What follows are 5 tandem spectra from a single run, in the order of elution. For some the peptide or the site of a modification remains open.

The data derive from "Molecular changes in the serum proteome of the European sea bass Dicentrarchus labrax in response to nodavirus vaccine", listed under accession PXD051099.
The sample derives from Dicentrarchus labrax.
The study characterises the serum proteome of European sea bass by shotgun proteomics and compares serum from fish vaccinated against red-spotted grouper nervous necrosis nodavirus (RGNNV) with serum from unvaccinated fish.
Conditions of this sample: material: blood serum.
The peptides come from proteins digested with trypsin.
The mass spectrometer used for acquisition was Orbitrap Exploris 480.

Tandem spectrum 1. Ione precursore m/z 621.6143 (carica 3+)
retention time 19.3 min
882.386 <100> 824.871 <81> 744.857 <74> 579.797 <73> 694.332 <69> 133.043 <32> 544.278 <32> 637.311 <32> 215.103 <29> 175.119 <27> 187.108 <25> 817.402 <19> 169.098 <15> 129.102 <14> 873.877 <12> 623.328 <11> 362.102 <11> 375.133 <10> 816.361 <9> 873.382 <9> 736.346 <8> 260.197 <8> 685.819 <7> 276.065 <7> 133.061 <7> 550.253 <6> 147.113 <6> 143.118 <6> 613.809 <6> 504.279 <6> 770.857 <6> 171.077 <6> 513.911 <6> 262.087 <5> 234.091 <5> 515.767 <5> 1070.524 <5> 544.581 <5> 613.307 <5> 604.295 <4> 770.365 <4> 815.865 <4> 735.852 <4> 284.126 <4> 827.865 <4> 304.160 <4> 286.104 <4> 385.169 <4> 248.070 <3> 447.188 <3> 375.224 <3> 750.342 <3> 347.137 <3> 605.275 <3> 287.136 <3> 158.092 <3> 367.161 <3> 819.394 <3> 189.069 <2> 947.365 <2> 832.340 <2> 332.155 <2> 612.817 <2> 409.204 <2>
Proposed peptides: {"VDC[+57.0215]TNDAGGRPSQ[+0.9840]TVER": "95%"}
Assignments:
882.386 <100> [y16²⁺] 824.871 <81> [y15²⁺] 744.857 <74> [y14²⁺] 579.797 <73> [y11²⁺] 694.332 <69> [y13²⁺] 133.043 <32> [immonium C(cam)] 544.278 <32> [y10²⁺] 637.311 <32> [y12²⁺] 215.103 <29> [b2] 175.119 <27> [y1] 187.108 <25> [a2] 817.402 <19> [y7] 169.098 <15> [?] 129.102 <14> [?] 873.877 <12> [y16-NH3²⁺] 623.328 <11> [?] 362.102 <11> [?] 375.133 <10> [b3] 816.361 <9> [y15-NH3²⁺] 873.382 <9> [y16-H2O²⁺] 736.346 <8> [y14-NH3²⁺] 260.197 <8> [?] 685.819 <7> [y13-NH3²⁺] 276.065 <7> [internal-DC[+57.0215]] 133.061 <7> [?] 550.253 <6> [y15³⁺] 147.113 <6> [?] 143.118 <6> [?] 613.809 <6> [?] 504.279 <6> [y4] 770.857 <6> [?] 171.077 <6> [?] 513.911 <6> [?] 262.087 <5> [internal-C[+57.0215]T] 234.091 <5> [internal-C[+57.0215]T-CO] 515.767 <5> [y9²⁺] 1070.524 <5> [y10-NH3] 544.581 <5> [?] 613.307 <5> [?] 604.295 <4> [?] 770.365 <4> [?] 815.865 <4> [y15-H2O²⁺] 735.852 <4> [y14-H2O²⁺] 284.126 <4> [?] 827.865 <4> [?] 304.160 <4> [y2] 286.104 <4> [?] 385.169 <4> [?] 248.070 <3> [internal-DC[+57.0215]-CO] 447.188 <3> [?] 375.224 <3> [?] 750.342 <3> [?] 347.137 <3> [a3] 605.275 <3> [?] 287.136 <3> [y2-NH3] 158.092 <3> [y1-NH3] 367.161 <3> [?] 819.394 <3> [?] 189.069 <2> [?] 947.365 <2> [?] 832.340 <2> [?] 332.155 <2> [?] 612.817 <2> [?] 409.204 <2> [y7²⁺]

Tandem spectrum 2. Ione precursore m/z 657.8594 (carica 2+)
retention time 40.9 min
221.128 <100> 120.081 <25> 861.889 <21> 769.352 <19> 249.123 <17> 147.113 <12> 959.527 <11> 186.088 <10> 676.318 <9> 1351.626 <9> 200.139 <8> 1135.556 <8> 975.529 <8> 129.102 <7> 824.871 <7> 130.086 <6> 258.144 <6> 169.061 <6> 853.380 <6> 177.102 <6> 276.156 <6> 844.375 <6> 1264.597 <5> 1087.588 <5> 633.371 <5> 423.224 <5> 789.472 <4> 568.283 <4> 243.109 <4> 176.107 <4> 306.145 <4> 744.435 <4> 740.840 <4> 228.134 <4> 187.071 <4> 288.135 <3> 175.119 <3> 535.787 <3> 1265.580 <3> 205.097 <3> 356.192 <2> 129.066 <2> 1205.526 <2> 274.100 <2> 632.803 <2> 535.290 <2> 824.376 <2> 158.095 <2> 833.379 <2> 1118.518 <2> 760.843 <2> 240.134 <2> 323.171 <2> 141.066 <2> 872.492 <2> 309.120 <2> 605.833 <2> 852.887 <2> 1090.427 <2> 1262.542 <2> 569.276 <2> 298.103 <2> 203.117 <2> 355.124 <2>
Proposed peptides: {"NLQSQAEQLKR": "70%"}
Assignments:
221.128 <100> [?] 120.081 <25> [?] 861.889 <21> [?] 769.352 <19> [?] 249.123 <17> [?] 147.113 <12> [?] 959.527 <11> [y8] 186.088 <10> [?] 676.318 <9> [?] 1351.626 <9> [?] 200.139 <8> [a2] 1135.556 <8> [?] 975.529 <8> [?] 129.102 <7> [?] 824.871 <7> [?] 130.086 <6> [?] 258.144 <6> [?] 169.061 <6> [?] 853.380 <6> [?] 177.102 <6> [?] 276.156 <6> [?] 844.375 <6> [?] 1264.597 <5> [?] 1087.588 <5> [y9] 633.371 <5> [?] 423.224 <5> [?] 789.472 <4> [?] 568.283 <4> [?] 243.109 <4> [?] 176.107 <4> [?] 306.145 <4> [?] 744.435 <4> [y6] 740.840 <4> [?] 228.134 <4> [b2] 187.071 <4> [?] 288.135 <3> [?] 175.119 <3> [y1] 535.787 <3> [y9-NH3²⁺] 1265.580 <3> [?] 205.097 <3> [?] 356.192 <2> [b3] 129.066 <2> [?] 1205.526 <2> [?] 274.100 <2> [?] 632.803 <2> [?] 535.290 <2> [y9-H2O²⁺] 824.376 <2> [?] 158.095 <2> [?] 833.379 <2> [?] 1118.518 <2> [?] 760.843 <2> [?] 240.134 <2> [?] 323.171 <2> [?] 141.066 <2> [?] 872.492 <2> [y7] 309.120 <2> [?] 605.833 <2> [?] 852.887 <2> [?] 1090.427 <2> [?] 1262.542 <2> [?] 569.276 <2> [?] 298.103 <2> [?] 203.117 <2> [?] 355.124 <2> [?]

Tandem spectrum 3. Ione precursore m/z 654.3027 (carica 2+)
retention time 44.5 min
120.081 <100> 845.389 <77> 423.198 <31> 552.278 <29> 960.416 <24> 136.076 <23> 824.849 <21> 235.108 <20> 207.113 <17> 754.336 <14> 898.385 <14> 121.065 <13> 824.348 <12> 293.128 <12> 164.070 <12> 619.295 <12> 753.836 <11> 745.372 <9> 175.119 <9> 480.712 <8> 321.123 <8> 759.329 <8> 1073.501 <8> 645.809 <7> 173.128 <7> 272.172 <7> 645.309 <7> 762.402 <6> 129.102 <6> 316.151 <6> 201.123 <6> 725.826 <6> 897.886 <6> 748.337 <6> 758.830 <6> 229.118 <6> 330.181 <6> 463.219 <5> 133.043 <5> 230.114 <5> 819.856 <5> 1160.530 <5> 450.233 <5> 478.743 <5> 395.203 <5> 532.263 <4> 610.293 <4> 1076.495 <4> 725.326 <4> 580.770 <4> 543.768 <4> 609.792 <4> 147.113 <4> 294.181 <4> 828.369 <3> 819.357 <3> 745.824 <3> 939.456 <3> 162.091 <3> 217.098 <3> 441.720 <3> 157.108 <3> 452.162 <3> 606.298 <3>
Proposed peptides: {"FSIDPESHGYR": "99%"}
Assignments:
120.081 <100> [immonium F] 845.389 <77> [y7] 423.198 <31> [y7²⁺] 552.278 <29> [?] 960.416 <24> [y8] 136.076 <23> [immonium Y] 824.849 <21> [?] 235.108 <20> [b2] 207.113 <17> [a2] 754.336 <14> [?] 898.385 <14> [?] 121.065 <13> [?] 824.348 <12> [?] 293.128 <12> [?] 164.070 <12> [?] 619.295 <12> [y5] 753.836 <11> [?] 745.372 <9> [?] 175.119 <9> [y1] 480.712 <8> [y8²⁺] 321.123 <8> [?] 759.329 <8> [?] 1073.501 <8> [y9] 645.809 <7> [?] 173.128 <7> [internal-SI-CO] 272.172 <7> [?] 645.309 <7> [?] 762.402 <6> [?] 129.102 <6> [?] 316.151 <6> [internal-SID] 201.123 <6> [internal-SI] 725.826 <6> [?] 897.886 <6> [?] 748.337 <6> [y6] 758.830 <6> [?] 229.118 <6> [internal-ID] 330.181 <6> [b3-H2O] 463.219 <5> [b4] 133.043 <5> [?] 230.114 <5> [?] 819.856 <5> [?] 1160.530 <5> [y10] 450.233 <5> [?] 478.743 <5> [?] 395.203 <5> [y3] 532.263 <4> [y4] 610.293 <4> [?] 1076.495 <4> [?] 725.326 <4> [?] 580.770 <4> [y10²⁺] 543.768 <4> [?] 609.792 <4> [?] 147.113 <4> [?] 294.181 <4> [?] 828.369 <3> [y7-NH3] 819.357 <3> [?] 745.824 <3> [?] 939.456 <3> [?] 162.091 <3> [?] 217.098 <3> [b2-H2O] 441.720 <3> [?] 157.108 <3> [y1-H2O] 452.162 <3> [?] 606.298 <3> [?]

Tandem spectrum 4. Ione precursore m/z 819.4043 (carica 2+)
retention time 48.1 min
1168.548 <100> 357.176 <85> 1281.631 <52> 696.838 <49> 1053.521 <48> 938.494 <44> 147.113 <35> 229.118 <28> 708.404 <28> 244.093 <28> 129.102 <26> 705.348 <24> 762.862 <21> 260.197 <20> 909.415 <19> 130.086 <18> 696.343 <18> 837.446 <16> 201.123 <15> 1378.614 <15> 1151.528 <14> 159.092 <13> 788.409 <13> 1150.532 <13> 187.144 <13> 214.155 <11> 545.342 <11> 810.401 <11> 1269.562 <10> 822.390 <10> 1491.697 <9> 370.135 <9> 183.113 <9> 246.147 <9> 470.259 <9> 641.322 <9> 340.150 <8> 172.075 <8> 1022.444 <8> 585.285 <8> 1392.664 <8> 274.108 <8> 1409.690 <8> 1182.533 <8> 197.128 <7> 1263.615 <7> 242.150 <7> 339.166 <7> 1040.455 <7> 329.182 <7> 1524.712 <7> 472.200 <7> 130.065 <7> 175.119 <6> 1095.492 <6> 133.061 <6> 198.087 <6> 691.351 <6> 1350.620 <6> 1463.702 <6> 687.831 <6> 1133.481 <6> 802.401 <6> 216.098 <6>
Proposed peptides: {"LDQLDDTEYRELK": "99%"}
Assignments:
1168.548 <100> [y9] 357.176 <85> [b3] 1281.631 <52> [y10] 696.838 <49> [y11-NH3²⁺] 1053.521 <48> [y8] 938.494 <44> [y7] 147.113 <35> [y1] 229.118 <28> [b2] 708.404 <28> [y5] 244.093 <28> [internal-DQ] 129.102 <26> [y1-H2O] 705.348 <24> [y11²⁺] 762.862 <21> [y12²⁺] 260.197 <20> [y2] 909.415 <19> [?] 130.086 <18> [y1-NH3] 696.343 <18> [y11-H2O²⁺] 837.446 <16> [y6] 201.123 <15> [a2] 1378.614 <15> [b11] 1151.528 <14> [y9-NH3] 159.092 <13> [?] 788.409 <13> [?] 1150.532 <13> [y9-H2O] 187.144 <13> [?] 214.155 <11> [internal-QL-CO] 545.342 <11> [y4] 810.401 <11> [precursor-H2O²⁺] 1269.562 <10> [?] 822.390 <10> [?] 1491.697 <9> [b12] 370.135 <9> [?] 183.113 <9> [?] 246.147 <9> [?] 470.259 <9> [b4] 641.322 <9> [y10²⁺] 340.150 <8> [b3-NH3] 172.075 <8> [?] 1022.444 <8> [?] 585.285 <8> [b5] 1392.664 <8> [y11-NH3] 274.108 <8> [?] 1409.690 <8> [y11] 1182.533 <8> [?] 197.128 <7> [?] 1263.615 <7> [y10-H2O] 242.150 <7> [internal-QL] 339.166 <7> [b3-H2O] 1040.455 <7> [?] 329.182 <7> [a3] 1524.712 <7> [y12] 472.200 <7> [internal-DQLD] 130.065 <7> [?] 175.119 <6> [?] 1095.492 <6> [?] 133.061 <6> [?] 198.087 <6> [?] 691.351 <6> [?] 1350.620 <6> [a11] 1463.702 <6> [a12] 687.831 <6> [?] 1133.481 <6> [?] 802.401 <6> [?] 216.098 <6> [internal-DQ-CO]

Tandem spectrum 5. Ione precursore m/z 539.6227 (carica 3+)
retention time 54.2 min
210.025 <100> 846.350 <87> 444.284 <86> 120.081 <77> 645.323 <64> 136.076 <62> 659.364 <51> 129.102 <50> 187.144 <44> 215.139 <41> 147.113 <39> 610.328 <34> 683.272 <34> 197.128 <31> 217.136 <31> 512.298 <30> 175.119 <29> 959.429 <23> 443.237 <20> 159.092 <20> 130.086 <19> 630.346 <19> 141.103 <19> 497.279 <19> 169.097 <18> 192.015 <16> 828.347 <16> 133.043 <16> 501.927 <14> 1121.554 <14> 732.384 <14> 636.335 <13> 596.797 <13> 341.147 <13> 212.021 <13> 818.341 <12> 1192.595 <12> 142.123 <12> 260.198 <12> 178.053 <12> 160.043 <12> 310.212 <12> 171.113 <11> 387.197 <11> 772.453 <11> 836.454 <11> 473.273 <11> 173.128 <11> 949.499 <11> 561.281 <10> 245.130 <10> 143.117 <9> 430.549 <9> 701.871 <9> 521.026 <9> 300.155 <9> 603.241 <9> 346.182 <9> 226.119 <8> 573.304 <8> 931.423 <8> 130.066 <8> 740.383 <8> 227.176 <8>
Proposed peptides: {"LTIPAGDFN[+0.9840]KDPSIK": "95%"}
Assignments:
210.025 <100> [?] 846.350 <87> [?] 444.284 <86> [y4] 120.081 <77> [immonium F] 645.323 <64> [y12²⁺] 136.076 <62> [?] 659.364 <51> [?] 129.102 <50> [y1-H2O] 187.144 <44> [a2] 215.139 <41> [b2] 147.113 <39> [y1] 610.328 <34> [?] 683.272 <34> [?] 197.128 <31> [b2-H2O] 217.136 <31> [?] 512.298 <30> [?] 175.119 <29> [?] 959.429 <23> [?] 443.237 <20> [?] 159.092 <20> [?] 130.086 <19> [y1-NH3] 630.346 <19> [?] 141.103 <19> [?] 497.279 <19> [?] 169.097 <18> [?] 192.015 <16> [?] 828.347 <16> [?] 133.043 <16> [?] 501.927 <14> [y14³⁺] 1121.554 <14> [y10] 732.384 <14> [?] 636.335 <13> [?] 596.797 <13> [y11²⁺] 341.147 <13> [internal-PAGD] 212.021 <13> [?] 818.341 <12> [?] 1192.595 <12> [y11] 142.123 <12> [?] 260.198 <12> [y2] 178.053 <12> [?] 160.043 <12> [?] 310.212 <12> [b3-H2O] 171.113 <11> [?] 387.197 <11> [?] 772.453 <11> [?] 836.454 <11> [?] 473.273 <11> [?] 173.128 <11> [?] 949.499 <11> [y8] 561.281 <10> [y10²⁺] 245.130 <10> [?] 143.117 <9> [?] 430.549 <9> [y12³⁺] 701.871 <9> [y13²⁺] 521.026 <9> [?] 300.155 <9> [?] 603.241 <9> [internal-PAGDFN[+0.9840]] 346.182 <9> [?] 226.119 <8> [internal-PAG] 573.304 <8> [?] 931.423 <8> [?] 130.066 <8> [?] 740.383 <8> [?] 227.176 <8> [?]